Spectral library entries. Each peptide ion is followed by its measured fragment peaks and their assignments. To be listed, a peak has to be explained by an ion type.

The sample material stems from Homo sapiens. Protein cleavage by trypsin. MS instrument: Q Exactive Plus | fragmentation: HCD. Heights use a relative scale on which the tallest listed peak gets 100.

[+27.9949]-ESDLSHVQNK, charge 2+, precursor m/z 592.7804
101.071 7 imm(Q)
102.055 16 imm(E)
110.071 43 imm(H)
129.102 100 y1-H2O
130.086 32 y1-NH3
147.113 46 y1
158.045 15 b1
201.124 11 internal LS
203.066 11 internal SD
217.082 10 a2
225.098 18 internal SH
227.066 29 b2-H2O
237.135 8 internal HV
244.129 13 y2-NH3
245.076 18 b2
261.155 34 y2
313.175 7 y5++
324.167 16 internal SHV
342.093 45 b3-H2O
356.690 12 y6++
360.103 27 b3
371.203 22 y3-H2O
372.188 27 y3-NH3
389.215 22 y3
413.233 10 y7++
452.225 9 internal SHVQ
473.186 10 b4
488.282 30 y4
514.265 7 y9++
560.216 7 b5
625.341 27 y5
669.281 8 a6
679.265 26 b6-H2O
695.343 10 y6-NH3
697.277 28 b6
712.373 54 y6
778.338 8 b7-H2O
796.351 27 b7
825.454 13 y7
924.406 12 b8
Reliability: strong, 90%